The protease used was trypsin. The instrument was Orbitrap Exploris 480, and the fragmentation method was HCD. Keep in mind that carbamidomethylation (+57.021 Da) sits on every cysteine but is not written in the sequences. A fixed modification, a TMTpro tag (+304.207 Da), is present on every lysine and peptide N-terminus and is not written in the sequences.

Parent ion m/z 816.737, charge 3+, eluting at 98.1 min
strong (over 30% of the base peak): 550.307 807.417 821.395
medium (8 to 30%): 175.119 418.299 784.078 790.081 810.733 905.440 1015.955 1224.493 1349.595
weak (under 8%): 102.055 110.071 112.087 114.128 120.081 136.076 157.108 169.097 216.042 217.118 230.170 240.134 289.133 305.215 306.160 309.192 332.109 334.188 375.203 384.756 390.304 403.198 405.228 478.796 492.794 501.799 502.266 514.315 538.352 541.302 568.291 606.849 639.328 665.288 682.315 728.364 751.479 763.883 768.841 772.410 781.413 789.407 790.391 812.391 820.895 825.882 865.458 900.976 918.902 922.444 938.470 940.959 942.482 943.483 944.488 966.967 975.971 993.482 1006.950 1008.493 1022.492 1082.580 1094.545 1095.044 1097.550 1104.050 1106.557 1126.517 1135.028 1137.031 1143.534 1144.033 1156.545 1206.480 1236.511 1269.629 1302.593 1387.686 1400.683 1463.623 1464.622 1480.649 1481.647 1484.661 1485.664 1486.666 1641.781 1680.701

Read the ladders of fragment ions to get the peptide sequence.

The precursor at m/z 816.737, charge 3+, has a neutral mass of 2447.189 Da.

Take water plus a proton (19.018) as the start and read the y series from the C-terminus:
y1 175.119: +156.101 = R
y2 306.160: +131.041 = M
y3 405.228: +99.068 = V
y4 568.291: +163.063 = Y
y5 639.328: +71.037 = A
y7 807.417: +168.089 = a gap that could be A + P
y8 922.444: +115.027 = D
y9 993.482: +71.038 = A
y10 1236.511: +243.029 = Y(+79.97)
y11 1349.595: +113.084 = L/I
y12 1464.622: +115.027 = D
y14 1680.701: +216.079 = a gap that could be D + T, or E + S
Subtract the last y ion from the whole peptide (MH+): 767.50 = a stretch that the mass alone does not identify

Reading the b ions from the N-terminus, with a proton (1.007) as the start:
b1 418.299: +417.292 = L/I with the terminal +304.21
b? 1641.781: +1223.482 = a stretch that the mass alone does not identify

Joining the ladders at b 418.299 and y 1680.701: 350.20 = a stretch that the mass alone does not identify

Together the steps give L{350.20}{216.079}DLY[Phospho]AD{168.089}AYVMR, with each open stretch written as its mass. Read L as L or I.

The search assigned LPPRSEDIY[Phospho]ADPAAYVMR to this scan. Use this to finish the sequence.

PPR accounts for the 350.20 gap (calc. 350.207).
SE accounts for the 216.079 gap (calc. 216.075).
PA accounts for the 168.089 gap (calc. 168.090).
Its calculated mass is 2447.188 Da, and the precursor gives 2447.189.

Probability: 0.99
Assignments: imm. E = 102.055 | imm. R-NH3 = 112.087 | imm. Y = 136.076 | y1-H2O = 157.108 | internal PA = 169.097 | y1 = 175.119 | imm. Y(ph) = 216.042 | internal PAA = 240.134 | y2-NH3 = 289.133 | cleaved tag = 305.215 | y2 = 306.160 | internal SED = 332.109 | b4 2+ = 384.756 | a1 = 390.304 | internal PAAY = 403.198 | y3 = 405.228 | b1 = 418.299 | b6 2+ = 492.794 | internal PAAYV = 502.266 | b7-H2O 2+ = 541.302 | b7 2+ = 550.307 | y4 = 568.291 | b8 2+ = 606.849 | y5 = 639.328 | internal PPRSED = 682.315 | b9 2+ = 728.364 | b4-NH3 = 751.479 | b10 2+ = 763.883 | prec-H3PO4 3+ = 784.078 | y7-NH3 = 790.391 | y7 = 807.417 | prec-H2O 3+ = 810.733 | b11-H2O 2+ = 812.391 | b11 2+ = 821.395 | b13 2+ = 905.440 | y15 2+ = 918.902 | y8 = 922.444 | b14 2+ = 940.959 | y9 = 993.482 | y17-H2O 2+ = 1006.950 | y17 2+ = 1015.955 | b15 2+ = 1022.492 | b7-NH3 = 1082.580 | y10 = 1236.511 | y11 = 1349.595 | y12 = 1464.622 | b11 = 1641.781 | y14 = 1680.701